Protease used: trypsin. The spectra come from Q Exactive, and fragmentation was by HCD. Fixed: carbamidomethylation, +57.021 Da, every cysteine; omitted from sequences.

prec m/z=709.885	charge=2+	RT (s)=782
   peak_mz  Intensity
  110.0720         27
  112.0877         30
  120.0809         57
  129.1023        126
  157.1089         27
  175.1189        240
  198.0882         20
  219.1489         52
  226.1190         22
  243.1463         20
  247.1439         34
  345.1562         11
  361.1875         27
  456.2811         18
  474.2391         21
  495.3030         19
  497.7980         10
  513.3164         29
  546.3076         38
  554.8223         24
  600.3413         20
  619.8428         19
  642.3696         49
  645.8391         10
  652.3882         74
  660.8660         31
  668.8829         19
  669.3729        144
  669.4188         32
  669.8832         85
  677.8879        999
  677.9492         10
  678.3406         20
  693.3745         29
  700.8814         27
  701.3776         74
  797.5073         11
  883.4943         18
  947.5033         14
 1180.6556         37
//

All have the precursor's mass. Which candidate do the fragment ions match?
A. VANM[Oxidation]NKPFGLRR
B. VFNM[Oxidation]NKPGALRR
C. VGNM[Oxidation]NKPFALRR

Option B. The matched b and y ions number 1 for A, 6 for B and 1 for C.

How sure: probable
Matched peaks:
  112.0877 imm(R-NH3)
  120.0809 imm(F)
  157.1089 y1-H2O
  175.1189 y1
  219.1489 a2
  226.1190 int PGA
  247.1439 b2
  361.1875 b3
  456.2811 y8++
  495.3030 int PGALR
  652.3882 y6-NH3
  669.4188 y6
  677.8879 parent-CH4SO++
  700.8814 parent-H2O++
  701.3776 parent-NH3++
  797.5073 y7
  1180.6556 b11-CH4SO